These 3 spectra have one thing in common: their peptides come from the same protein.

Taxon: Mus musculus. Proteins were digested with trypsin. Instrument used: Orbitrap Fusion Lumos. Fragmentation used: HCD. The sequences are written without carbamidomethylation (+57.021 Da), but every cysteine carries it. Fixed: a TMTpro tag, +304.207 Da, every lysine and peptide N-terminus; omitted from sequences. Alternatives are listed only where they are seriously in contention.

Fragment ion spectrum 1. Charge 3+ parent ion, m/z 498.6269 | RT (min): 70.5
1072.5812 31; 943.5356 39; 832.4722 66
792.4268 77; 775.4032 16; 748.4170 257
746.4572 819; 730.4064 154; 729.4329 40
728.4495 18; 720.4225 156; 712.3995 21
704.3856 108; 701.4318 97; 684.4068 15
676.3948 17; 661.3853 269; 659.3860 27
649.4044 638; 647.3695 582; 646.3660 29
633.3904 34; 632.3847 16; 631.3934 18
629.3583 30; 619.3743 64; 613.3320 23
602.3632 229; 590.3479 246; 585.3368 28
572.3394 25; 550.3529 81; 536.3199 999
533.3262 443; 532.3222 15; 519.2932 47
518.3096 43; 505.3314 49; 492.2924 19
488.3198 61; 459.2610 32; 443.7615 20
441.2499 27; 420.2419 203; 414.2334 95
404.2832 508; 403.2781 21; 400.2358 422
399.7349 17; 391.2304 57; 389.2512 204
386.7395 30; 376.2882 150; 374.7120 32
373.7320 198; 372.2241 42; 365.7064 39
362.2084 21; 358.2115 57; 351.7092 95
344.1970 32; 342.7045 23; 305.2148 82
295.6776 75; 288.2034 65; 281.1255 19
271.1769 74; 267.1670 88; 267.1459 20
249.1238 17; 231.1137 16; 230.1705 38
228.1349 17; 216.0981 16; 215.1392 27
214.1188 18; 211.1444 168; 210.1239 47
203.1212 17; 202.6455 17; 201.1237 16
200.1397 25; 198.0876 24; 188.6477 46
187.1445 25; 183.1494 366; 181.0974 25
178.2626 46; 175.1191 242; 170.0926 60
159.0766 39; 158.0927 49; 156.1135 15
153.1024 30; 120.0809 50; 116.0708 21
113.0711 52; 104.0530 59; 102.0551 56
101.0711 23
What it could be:
1) VEGGTPLFTLR (confidence 0.99)
Peak assignments: immonium E (102.0551), immonium F (120.0809), y(1)-NH3+ (158.0927), GT internal (159.0766), y(1)+ (175.1191), PL-CO internal (183.1494), TL-CO internal (187.1445), GGT-H2O internal (198.0876), PL internal (211.1444), TL internal (215.1392), GGT internal (216.0981), FT-H2O internal (231.1137), FT internal (249.1238), y(2)-NH3+ (271.1769), y(2)+ (288.2034), cleaved tag (305.2148), LFT-H2O internal (344.1970), PLF internal (358.2115), LFT internal (362.2084), y(3)-NH3+ (372.2241), y(6)++ (373.7320), a(1)+ (376.2882), y(3)+ (389.2512), b(1)+ (404.2832), y(8)-H2O++ (443.7615), TPLF internal (459.2610), a(2)+ (505.3314), y(4)-H2O+ (518.3096), y(4)-NH3+ (519.2932), b(2)+ (533.3262), y(4)+ (536.3199), b(3)-H2O+ (572.3394), b(3)+ (590.3479), a(4)+ (619.3743), b(4)-H2O+ (629.3583), y(5)-H2O+ (631.3934), b(4)+ (647.3695), y(5)+ (649.4044), a(5)+ (720.4225), y(6)-H2O+ (728.4495), y(6)-NH3+ (729.4329), b(5)-H2O+ (730.4064), y(6)+ (746.4572), b(5)+ (748.4170), y(9)-H2O+ (943.5356), y(10)-H2O+ (1072.5812)

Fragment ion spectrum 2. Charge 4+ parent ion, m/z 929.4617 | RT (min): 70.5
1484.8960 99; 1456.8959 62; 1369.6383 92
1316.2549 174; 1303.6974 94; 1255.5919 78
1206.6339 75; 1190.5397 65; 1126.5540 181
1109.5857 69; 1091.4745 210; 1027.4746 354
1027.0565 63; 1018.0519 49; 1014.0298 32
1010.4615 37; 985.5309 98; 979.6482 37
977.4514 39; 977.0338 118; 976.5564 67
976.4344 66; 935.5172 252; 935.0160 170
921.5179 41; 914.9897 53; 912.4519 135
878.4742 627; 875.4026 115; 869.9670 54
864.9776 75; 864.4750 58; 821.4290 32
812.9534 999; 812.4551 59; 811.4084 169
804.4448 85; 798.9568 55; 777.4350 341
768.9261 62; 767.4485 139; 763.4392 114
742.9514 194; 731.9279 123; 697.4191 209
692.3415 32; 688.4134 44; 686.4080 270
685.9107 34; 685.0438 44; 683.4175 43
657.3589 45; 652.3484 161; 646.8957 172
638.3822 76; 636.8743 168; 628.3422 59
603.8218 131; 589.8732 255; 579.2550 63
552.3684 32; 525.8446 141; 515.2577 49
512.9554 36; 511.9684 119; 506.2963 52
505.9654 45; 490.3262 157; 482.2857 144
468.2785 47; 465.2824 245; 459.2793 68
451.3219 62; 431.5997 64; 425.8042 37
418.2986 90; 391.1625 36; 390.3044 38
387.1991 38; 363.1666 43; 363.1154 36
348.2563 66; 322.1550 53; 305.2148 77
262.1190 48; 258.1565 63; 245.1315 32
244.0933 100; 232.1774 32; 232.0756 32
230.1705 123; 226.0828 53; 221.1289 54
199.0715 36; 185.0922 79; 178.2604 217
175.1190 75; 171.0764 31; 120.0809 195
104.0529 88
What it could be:
1) LKEAQNTCAMLTTFNEVDM[Oxidation]SNIQEM[Oxidation]R (confidence 0.99)
Peak assignments: immonium M (104.0529), immonium F (120.0809), y(1)+ (175.1190), NE-H2O internal (226.0828), CA internal (232.0756), NE internal (244.0933), ML internal (245.1315), y(2)-CH4SO+ (258.1565), FN internal (262.1190), cleaved tag (305.2148), y(2)+ (322.1550), CAM internal (363.1154), TFN internal (363.1666), y(3)-CH4SO+ (387.1991), a(1)+ (390.3044), FNE internal (391.1625), b(1)+ (418.2986), b(2)++ (425.8042), b(3)++ (490.3262), y(4)-CH4SO+ (515.2577), b(4)++ (525.8446), y(4)+ (579.2550), b(5)++ (589.8732), y(5)-CH4SO+ (628.3422), b(6)-NH3++ (638.3822), b(6)++ (646.8957), b(7)-H2O++ (688.4134), y(5)+ (692.3415), b(7)++ (697.4191), b(8)-NH3++ (768.9261), b(8)++ (777.4350), b(9)-NH3++ (804.4448), b(9)++ (812.9534), b(10)-NH3++ (869.9670), y(7)-H2O+ (875.4026), b(10)++ (878.4742), b(11)++ (935.0160), b(11)++ isotope (935.5172), b(12)-NH3++ (977.0338), b(3)+ (979.6482), b(12)++ (985.5309), b(13)-H2O++ (1027.0565), y(9)-CH4SO+ (1091.4745)

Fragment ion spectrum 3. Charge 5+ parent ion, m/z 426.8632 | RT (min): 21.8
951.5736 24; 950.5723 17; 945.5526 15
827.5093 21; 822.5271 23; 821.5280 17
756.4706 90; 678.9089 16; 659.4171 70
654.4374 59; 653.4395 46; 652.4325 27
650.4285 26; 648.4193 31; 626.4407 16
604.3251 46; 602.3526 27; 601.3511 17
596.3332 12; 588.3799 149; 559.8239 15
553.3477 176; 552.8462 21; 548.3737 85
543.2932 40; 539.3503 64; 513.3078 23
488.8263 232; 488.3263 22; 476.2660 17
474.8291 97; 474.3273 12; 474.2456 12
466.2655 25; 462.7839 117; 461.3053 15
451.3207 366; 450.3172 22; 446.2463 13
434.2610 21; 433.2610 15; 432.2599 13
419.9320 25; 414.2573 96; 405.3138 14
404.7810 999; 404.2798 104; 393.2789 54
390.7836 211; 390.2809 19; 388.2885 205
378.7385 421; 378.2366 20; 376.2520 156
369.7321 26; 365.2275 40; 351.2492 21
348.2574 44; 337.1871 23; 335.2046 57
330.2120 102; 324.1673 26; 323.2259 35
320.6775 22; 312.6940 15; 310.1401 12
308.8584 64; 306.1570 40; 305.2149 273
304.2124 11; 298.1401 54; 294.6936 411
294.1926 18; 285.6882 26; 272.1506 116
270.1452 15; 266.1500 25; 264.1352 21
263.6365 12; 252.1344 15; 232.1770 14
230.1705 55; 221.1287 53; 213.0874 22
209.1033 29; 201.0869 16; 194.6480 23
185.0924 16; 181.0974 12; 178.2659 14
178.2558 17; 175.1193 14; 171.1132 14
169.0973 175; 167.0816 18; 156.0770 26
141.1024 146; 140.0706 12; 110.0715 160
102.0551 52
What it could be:
1) AKPAETPAPAHK (confidence 0.99)
Peak assignments: immonium E (102.0551), immonium H (110.0715), PA-CO internal (141.1024), PA internal (169.0973), AE internal (201.0869), AH internal (209.1033), TPA-H2O internal (252.1344), PAP internal (266.1500), TPA internal (270.1452), y(2)++ (294.6936), PAE internal (298.1401), cleaved tag (305.2149), PAH internal (306.1570), y(6)+++ (308.8584), y(3)++ (330.2120), PAPA internal (337.1871), a(1)+ (348.2574), b(1)+ (376.2520), y(4)++ (378.7385), b(2)++ (404.7810), y(5)++ (414.2573), y(1)+ (451.3207), y(6)++ (462.7839), PAPAH internal (474.2456), b(4)++ (488.8263), y(7)++ (513.3078), b(5)++ (553.3477), y(2)+ (588.3799), y(3)+ (659.4171), b(8)-H2O++ (678.9089), y(4)+ (756.4706), y(5)+ (827.5093)

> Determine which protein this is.
Dihydrolipoyllysine-residue succinyltransferase component of 2-oxoglutarate dehydrogenase complex, mitochondrial (Dlst, Q9D2G2).

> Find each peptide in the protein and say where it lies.
VEGGTPLFTLR (135-145), AKPAETPAPAHK (154-165), LKEAQNTCAMLTTFNEVDMSNIQEMR (239-264).

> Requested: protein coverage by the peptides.
Coverage by residue: 49 of 454 (11%).